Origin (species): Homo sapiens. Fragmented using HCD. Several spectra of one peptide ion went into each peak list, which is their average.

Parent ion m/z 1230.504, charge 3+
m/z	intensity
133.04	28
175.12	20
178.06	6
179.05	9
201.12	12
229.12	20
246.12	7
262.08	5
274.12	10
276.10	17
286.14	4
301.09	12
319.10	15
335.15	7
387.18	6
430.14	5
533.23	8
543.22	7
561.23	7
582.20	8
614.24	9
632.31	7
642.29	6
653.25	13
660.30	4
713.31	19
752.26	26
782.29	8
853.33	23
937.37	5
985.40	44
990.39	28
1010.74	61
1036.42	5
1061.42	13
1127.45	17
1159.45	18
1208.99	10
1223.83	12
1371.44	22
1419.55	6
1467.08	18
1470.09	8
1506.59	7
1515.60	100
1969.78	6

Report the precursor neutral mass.
3688.490 Da, where the mass equals 3 times (m/z − 1.00728).

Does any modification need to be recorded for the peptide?
Yes, the peptide bears carbamidomethylation on C5, carbamidomethylation on C9, carbamidomethylation on C10, carbamidomethylation on C14, carbamidomethylation on C19, carbamidomethylation on C20, carbamidomethylation on C29 and carbamidomethylation on C30.

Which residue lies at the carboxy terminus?
R, arginine.

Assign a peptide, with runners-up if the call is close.
VEGTC[Carbamidomethyl]LPPC[Carbamidomethyl]C[Carbamidomethyl]VVSC[Carbamidomethyl]TPPSC[Carbamidomethyl]C[Carbamidomethyl]QLHHAEASC[Carbamidomethyl]C[Carbamidomethyl]R
Match confidence: firm
Also possible: none

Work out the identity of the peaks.
175.12	y1
335.15	y2
582.20	y4
653.25	y5
782.29	y6
853.33	y7
990.39	y8
1127.45	y9
1969.78	y16
985.40	y16++
1159.45	y19++
1208.99	y20++
1467.08	y24++
1515.60	y25++
229.12	b2
286.14	b3
387.18	b4
660.30	b6
1506.59	y25-H2O++
642.29	b6-H2O
201.12	a2
632.31	a6
246.12	int C[Carbamidomethyl]L-CO
262.08	int TC[Carbamidomethyl]
274.12	int C[Carbamidomethyl]L
301.09	int GTC[Carbamidomethyl]-H2O
319.10	int GTC[Carbamidomethyl]
614.24	int PPC[Carbamidomethyl]C[Carbamidomethyl]V
713.31	int PPC[Carbamidomethyl]C[Carbamidomethyl]VV
133.04	imm. C(cam)

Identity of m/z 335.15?
For m/z 335.15, the assignment is y2: the last 2 residues (CR), charge 1+.

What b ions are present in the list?
b2, b3, b4 and b6.